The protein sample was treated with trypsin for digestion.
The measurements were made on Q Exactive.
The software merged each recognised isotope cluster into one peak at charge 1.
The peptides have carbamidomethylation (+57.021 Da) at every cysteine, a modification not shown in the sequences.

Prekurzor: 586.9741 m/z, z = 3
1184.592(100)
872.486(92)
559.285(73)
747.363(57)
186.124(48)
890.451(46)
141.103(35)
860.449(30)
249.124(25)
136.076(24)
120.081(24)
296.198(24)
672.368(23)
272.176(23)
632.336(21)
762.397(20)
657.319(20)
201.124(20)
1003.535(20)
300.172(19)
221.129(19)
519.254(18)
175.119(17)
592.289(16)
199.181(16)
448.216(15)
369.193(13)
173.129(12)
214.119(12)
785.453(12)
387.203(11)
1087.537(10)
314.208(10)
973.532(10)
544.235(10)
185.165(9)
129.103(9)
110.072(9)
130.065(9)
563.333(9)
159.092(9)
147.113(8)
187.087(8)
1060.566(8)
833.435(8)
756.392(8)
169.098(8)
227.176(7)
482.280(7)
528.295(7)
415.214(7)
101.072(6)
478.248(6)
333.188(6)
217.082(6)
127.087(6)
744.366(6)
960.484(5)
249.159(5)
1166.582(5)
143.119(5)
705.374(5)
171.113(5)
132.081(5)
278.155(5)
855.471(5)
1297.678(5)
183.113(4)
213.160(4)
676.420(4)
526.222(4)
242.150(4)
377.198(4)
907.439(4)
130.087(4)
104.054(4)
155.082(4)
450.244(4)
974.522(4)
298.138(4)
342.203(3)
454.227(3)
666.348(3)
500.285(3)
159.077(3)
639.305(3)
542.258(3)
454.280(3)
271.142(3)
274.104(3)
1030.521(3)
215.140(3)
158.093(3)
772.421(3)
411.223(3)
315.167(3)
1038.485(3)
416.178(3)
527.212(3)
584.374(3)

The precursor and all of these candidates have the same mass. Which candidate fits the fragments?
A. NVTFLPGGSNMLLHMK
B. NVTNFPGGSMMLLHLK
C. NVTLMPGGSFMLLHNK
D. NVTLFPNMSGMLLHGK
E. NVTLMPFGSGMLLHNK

A - NVTFLPGGSNMLLHMK.

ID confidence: very high
Identified fragments: 104.054 [immonium M] | 110.072 [immonium H] | 120.081 [immonium F] | 129.103 [y1-H2O] | 130.087 [y1-NH3] | 147.113 [y1] | 186.124 [a2] | 214.119 [b2] | 278.155 [y2] | 298.138 [b3-NH3] | 315.167 [b3] | 415.214 [y3] | 478.248 [y8-H2O^2+] | 528.295 [y4] | 672.368 [b6] | 772.421 [y6] | 1030.521 [y9] | 1087.537 [y10] | 1166.582 [y11-H2O] | 1184.592 [y11] | 1297.678 [y12]